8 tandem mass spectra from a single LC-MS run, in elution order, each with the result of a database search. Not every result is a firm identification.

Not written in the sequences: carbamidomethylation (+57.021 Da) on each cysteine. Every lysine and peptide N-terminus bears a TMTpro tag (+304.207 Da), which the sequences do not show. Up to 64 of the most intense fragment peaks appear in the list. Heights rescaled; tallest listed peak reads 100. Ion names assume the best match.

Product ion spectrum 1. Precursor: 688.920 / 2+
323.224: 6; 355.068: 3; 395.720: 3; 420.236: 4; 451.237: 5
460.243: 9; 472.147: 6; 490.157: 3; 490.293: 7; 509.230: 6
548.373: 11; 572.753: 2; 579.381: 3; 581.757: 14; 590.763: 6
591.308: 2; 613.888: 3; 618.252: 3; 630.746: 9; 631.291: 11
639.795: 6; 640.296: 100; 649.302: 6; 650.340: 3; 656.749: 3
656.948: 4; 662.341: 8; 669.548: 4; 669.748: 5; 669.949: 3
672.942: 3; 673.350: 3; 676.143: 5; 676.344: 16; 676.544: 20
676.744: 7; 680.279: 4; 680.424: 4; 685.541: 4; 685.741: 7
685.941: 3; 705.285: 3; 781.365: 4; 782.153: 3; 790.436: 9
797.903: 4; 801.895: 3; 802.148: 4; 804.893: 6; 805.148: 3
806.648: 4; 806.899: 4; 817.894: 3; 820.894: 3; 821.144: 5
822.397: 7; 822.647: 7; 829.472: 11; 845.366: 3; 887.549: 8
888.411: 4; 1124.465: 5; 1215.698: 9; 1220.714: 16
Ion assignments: nothing assigned
Candidate: unknown

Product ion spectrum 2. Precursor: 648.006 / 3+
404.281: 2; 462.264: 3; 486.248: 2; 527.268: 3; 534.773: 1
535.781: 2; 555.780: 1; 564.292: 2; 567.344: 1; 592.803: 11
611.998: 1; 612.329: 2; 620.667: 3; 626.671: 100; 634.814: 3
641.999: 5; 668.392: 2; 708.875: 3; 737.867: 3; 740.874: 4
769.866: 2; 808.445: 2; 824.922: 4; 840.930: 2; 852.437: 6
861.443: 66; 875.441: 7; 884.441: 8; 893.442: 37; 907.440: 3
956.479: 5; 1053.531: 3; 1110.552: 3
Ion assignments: 626.671 -> parent-CH4SO^3, 884.441 -> b13^2, 875.441 -> b13-H2O^2, 956.479 -> y8-NH3, 641.999 -> parent-H2O^3, 740.874 -> b10^2, 1110.552 -> y10-NH3, 527.268 -> y9-NH3^2, 737.867 -> y13-CH4SO^2, 1053.531 -> y9-NH3, 462.264 -> y4, 808.445 -> b5-CH4SO, 404.281 -> b1, 840.930 -> b12^2, 564.292 -> y10^2, 668.392 -> b3, 769.866 -> y13^2, 535.781 -> y9^2, 567.344 -> b2, 555.780 -> y10-NH3^2
Candidate: VYTM(ox)GPPREELSSR
Certainty: high, 99%
Alternatives: none

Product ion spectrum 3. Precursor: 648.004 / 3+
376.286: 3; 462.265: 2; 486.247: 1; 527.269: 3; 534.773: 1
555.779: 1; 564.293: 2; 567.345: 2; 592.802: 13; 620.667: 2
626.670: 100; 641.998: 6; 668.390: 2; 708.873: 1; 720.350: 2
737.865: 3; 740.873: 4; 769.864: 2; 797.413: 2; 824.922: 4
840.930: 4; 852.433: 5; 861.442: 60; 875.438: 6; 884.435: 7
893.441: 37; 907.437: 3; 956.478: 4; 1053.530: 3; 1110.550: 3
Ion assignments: 626.670 -> parent-CH4SO^3, 875.438 -> b13-H2O^2, 641.998 -> parent-H2O^3, 956.478 -> y8-NH3, 740.873 -> b10^2, 840.930 -> b12^2, 527.269 -> y9-NH3^2, 1053.530 -> y9-NH3, 376.286 -> a1, 737.865 -> y13-CH4SO^2, 1110.550 -> y10-NH3, 462.265 -> y4, 769.864 -> y13^2, 564.293 -> y10^2, 720.350 -> y6, 668.390 -> b3, 567.345 -> b2, 797.413 -> b11^2, 555.779 -> y10-NH3^2
Candidate: VYTM(ox)GPPREELSSR
Certainty: high, 98%
Alternatives: none

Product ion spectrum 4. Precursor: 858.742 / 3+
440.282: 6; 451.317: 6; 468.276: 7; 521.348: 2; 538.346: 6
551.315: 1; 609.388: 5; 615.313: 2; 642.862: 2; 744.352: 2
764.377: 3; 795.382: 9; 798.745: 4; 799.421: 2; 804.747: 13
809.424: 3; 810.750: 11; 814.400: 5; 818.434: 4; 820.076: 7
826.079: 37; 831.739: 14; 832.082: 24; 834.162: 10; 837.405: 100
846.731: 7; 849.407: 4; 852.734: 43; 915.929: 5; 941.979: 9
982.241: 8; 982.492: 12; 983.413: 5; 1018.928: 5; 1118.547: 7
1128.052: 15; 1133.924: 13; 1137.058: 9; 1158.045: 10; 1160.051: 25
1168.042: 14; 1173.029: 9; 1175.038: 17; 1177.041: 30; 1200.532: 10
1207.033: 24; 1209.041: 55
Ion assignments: 837.405 -> parent-CH4SO^3, 852.734 -> parent-H2O^3, 826.079 -> parent-H3PO4^3, 795.382 -> b4-CH4SO, 468.276 -> b1, 538.346 -> y2, 440.282 -> a1, 451.317 -> y1, 609.388 -> y3, 983.413 -> b9^2, 1018.928 -> b10^2, 915.929 -> y9^2, 849.407 -> y8-H2O^2, 764.377 -> y6^2, 642.862 -> y5^2, 521.348 -> y4^2, 744.352 -> b3, 615.313 -> b2, 551.315 -> b2-CH4SO
Candidate: YM(ox)EDSTY(ph)Y(ph)KASK
Certainty: medium, 70%
Alternatives: YM(ox)EDS(ph)TYY(ph)KASK - very low, 15%; YM(ox)EDST(ph)YY(ph)KASK - very low, 10%

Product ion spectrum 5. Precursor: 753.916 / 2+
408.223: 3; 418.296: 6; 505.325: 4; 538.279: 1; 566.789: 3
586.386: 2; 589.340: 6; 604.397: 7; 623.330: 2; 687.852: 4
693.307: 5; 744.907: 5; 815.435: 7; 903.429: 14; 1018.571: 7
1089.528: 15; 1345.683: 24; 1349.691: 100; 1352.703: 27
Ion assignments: 1089.528 -> y9, 903.429 -> y7, 604.397 -> b3, 1018.571 -> b7, 418.296 -> b1, 744.907 -> parent-H2O^2, 505.325 -> b2, 586.386 -> b3-H2O
Candidate: LSVPTSEWQR
Certainty: fairly high, 90%
Alternatives: none

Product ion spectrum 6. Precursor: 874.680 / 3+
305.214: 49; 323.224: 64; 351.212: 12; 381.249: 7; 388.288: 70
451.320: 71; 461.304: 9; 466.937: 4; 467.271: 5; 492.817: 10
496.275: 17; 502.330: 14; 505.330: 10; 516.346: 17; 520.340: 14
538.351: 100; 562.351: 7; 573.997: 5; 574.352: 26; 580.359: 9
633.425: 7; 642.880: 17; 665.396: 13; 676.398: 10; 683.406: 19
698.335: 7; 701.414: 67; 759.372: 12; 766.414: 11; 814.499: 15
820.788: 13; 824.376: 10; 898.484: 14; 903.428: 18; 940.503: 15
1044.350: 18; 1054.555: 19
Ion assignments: nothing assigned
Candidate: unassigned

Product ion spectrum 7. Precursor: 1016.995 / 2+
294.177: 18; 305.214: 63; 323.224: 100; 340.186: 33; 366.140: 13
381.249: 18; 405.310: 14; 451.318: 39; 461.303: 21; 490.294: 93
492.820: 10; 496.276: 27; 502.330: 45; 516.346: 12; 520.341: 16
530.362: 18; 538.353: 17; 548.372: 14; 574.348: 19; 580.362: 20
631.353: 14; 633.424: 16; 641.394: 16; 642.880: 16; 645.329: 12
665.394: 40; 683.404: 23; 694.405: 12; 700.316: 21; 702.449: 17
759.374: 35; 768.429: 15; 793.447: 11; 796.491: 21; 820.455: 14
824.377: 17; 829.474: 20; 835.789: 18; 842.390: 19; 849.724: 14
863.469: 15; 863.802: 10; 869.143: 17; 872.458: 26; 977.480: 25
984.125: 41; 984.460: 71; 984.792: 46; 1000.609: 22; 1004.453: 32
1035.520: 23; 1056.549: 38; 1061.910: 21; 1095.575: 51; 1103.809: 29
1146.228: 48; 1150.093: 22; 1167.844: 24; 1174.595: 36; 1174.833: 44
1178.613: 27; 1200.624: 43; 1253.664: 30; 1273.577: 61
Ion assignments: nothing assigned
Candidate: unknown

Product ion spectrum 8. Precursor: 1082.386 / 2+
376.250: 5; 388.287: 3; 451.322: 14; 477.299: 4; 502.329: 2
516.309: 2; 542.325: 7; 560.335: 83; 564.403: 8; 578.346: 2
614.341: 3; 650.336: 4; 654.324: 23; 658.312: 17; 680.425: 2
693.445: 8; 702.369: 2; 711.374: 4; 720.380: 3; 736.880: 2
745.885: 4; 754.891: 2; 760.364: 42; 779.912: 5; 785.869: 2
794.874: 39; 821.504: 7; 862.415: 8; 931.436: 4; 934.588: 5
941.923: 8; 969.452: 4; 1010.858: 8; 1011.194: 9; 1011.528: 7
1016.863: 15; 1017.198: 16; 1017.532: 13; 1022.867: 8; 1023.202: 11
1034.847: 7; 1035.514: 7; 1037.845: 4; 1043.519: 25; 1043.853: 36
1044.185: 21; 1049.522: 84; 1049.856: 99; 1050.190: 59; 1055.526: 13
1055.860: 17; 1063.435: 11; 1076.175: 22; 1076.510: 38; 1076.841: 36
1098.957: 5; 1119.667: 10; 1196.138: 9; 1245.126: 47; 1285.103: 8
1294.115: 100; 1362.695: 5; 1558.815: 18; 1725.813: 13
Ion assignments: nothing assigned
Candidate: none found

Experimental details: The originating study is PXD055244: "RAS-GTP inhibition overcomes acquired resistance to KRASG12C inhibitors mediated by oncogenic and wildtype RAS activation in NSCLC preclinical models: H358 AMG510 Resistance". Sample species: Homo sapiens. The study examines how non-small cell lung cancer cells acquire resistance to the KRAS G12C inhibitor AMG510 (sotorasib). Parental and AMG510-resistant H358 cells, each untreated or treated with AMG510 in triplicate, were multiplexed with TMT. They were profiled for protein expression, global phosphorylation (IMAC) and tyrosine phosphorylation. Urea lysis, reduction/alkylation, trypsin digestion, TMTpro labelling; pTyr immunoprecipitation or high-pH reversed-phase fractionation with IMAC phosphopeptide enrichment; nanoLC-MS/MS on a Q Exactive HF-X, top-20 DDA. Proteins were proteolysed with trypsin.